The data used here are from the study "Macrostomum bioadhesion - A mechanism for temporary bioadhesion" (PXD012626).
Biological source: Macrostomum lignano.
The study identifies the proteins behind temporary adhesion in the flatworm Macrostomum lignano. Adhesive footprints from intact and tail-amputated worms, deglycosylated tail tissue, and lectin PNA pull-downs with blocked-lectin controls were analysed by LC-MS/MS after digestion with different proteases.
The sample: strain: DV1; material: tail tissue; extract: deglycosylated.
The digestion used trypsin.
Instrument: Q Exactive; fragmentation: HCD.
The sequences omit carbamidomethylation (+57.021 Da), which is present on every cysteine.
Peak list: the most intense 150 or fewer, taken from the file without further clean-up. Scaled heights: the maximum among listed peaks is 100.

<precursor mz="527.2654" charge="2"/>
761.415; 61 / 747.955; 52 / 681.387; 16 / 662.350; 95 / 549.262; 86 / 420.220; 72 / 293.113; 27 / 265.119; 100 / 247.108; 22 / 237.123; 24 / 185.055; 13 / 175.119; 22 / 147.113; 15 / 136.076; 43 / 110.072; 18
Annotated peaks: 175.119 y1, 420.220 y4, 549.262 y5, 662.350 y6, 761.415 y7, 293.113 b2, 265.119 a2, 136.076 immonium Y
Likeliest peptide: EYVLESTGR (99%)
PTMs: none | Formula: C45H72N12O17 | Theoretical neutral mass: 1052.5138 Da | Precursor mass error: +2.3 ppm | Share of listed intensity explained: 76% | Bond coverage: 5 of 8 | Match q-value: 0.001 | Precursor neutral mass: 1052.516 Da | Residues the ladder does not order: E1-Y2, S6-G8